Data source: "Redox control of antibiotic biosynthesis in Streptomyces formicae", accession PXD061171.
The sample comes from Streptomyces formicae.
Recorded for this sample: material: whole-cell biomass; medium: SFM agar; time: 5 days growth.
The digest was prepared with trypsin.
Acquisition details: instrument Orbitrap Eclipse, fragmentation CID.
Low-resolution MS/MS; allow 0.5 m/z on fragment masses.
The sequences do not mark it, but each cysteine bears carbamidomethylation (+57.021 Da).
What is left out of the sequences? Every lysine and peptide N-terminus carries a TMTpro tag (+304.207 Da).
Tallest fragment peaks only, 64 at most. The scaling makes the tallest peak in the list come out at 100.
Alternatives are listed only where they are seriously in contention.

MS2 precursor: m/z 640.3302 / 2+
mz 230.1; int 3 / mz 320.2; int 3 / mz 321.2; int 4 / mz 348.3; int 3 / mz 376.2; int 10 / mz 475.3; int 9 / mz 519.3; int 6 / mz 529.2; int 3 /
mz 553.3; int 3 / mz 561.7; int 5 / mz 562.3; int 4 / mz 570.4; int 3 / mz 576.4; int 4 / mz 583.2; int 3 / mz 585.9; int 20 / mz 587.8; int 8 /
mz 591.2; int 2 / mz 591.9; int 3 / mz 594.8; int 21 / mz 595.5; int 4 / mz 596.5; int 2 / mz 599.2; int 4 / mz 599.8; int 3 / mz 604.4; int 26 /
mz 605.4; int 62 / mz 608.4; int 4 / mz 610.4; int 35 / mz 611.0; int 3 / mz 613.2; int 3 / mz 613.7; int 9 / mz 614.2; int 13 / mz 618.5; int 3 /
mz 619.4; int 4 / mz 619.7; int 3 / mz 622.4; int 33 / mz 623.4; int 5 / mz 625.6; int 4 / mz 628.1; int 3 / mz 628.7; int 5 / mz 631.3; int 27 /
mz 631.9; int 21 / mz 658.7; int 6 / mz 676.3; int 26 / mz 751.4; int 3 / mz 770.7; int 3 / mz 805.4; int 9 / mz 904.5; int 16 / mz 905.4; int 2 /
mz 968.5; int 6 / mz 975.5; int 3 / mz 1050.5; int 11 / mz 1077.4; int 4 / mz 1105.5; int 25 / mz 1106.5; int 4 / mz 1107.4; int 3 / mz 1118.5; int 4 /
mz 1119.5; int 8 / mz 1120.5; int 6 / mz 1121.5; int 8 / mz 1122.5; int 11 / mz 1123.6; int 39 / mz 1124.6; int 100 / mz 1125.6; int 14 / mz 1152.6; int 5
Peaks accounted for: 348.3 [a1]; 376.2 [b1]; 475.3 [b2]; 529.2 [y4]; 576.4 [a3]; 604.4 [b3]; 631.3 [prec-H2O^2]; 676.3 [y5]; 751.4 [b4]; 805.4 [y6]; 904.5 [y7]; 905.4 [y7 M+1]; 968.5 [b6]; 1105.5 [b7]; 1106.5 [b7 M+1]
What it could be:
1) AVEFGCHR (prob. 99%)
Modifications: only the fixed ones
Molecular formula: C49[13C]7H87N15[15N]2O15S
Error: -0.4 ppm
Explained intensity: 25%
Bonds covered: 6 of 7
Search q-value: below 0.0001
Protein match: Uncharacterized protein (KY5_5699, A0A291QGR9)
Location: 64-71
Protein's organism: Streptomyces formicae
Precursor neutral mass: 1278.646 Da
Residues whose order the peaks leave open: G5-C6